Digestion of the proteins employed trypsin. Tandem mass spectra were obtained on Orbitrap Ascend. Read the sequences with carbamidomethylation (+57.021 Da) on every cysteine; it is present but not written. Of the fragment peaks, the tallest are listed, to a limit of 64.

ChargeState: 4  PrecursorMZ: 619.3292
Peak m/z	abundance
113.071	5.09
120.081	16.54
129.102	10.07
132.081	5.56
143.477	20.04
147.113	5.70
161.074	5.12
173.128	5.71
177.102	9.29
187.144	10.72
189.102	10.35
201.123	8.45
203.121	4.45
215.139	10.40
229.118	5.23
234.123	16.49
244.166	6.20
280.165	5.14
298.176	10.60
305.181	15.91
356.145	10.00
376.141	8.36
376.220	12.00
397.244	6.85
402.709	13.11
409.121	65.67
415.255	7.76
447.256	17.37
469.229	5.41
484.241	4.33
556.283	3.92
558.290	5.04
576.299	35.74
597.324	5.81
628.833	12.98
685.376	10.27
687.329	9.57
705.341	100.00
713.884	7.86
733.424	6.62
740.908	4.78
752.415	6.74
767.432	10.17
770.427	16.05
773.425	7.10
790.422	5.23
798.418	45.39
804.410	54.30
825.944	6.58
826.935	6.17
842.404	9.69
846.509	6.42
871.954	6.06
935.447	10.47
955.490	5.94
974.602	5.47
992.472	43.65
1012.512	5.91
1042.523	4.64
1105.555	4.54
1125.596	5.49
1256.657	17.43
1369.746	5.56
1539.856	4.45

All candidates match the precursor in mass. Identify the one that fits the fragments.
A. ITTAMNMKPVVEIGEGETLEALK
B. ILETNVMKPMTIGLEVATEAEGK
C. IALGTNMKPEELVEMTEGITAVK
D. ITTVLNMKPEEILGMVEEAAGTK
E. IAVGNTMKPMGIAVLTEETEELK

D: ITTVLNMKPEEILGMVEEAAGTK. Count the b and y ions that match: 2 for A, 4 for B, 1 for C, 20 for D and 1 for E.

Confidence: near certain, 99%
Labelled peaks:
y1: 147.113
y3: 305.181
y4: 376.220
y5: 447.256
y6: 576.299
y7: 705.341
y8: 804.410
y8^2+: 402.709
y9: 935.447
y10: 992.472
y11: 1105.555
b2: 215.139
b4: 415.255
b7: 773.425
b11: 1256.657
b11^2+: 628.833
b12: 1369.746
b12^2+: 685.376
b14: 1539.856
b14^2+: 770.427
y1-H2O: 129.102
y6-H2O: 558.290
y7-H2O: 687.329
b3-H2O: 298.176
b4-H2O: 397.244
b15-H2O^2+: 826.935
a2: 187.144
internal-TV-CO: 173.128
internal-TV: 201.123
internal-VE: 229.118
internal-PEE: 356.145
internal-PEEI: 469.229
internal-KPEE: 484.241